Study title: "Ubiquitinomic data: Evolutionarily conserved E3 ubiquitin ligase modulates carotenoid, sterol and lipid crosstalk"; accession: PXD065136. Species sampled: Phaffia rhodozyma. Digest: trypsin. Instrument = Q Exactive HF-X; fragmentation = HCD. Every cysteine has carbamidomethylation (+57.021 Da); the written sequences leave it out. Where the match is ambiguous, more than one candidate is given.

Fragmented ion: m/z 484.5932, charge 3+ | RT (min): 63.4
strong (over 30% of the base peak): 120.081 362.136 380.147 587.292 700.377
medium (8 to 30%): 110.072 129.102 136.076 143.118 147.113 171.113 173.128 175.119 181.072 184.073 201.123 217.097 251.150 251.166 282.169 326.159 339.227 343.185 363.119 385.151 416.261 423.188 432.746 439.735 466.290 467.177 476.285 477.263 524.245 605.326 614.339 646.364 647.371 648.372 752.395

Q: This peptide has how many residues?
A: Length: 11 residues.

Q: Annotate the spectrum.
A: imm F = 120.081, y1-H2O = 129.102, y1 = 147.113, y3 = 476.285, b5 = 587.292, y4 = 605.326, b6 = 700.377, y5 = 752.395

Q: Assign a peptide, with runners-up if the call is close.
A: RAPFDLFESK(gg)K
Probability correct: 98%
Other possibilities: none

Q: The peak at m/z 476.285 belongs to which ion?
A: m/z 476.285 is due to y3, that is, the last 3 residues (SKK), charge 1+.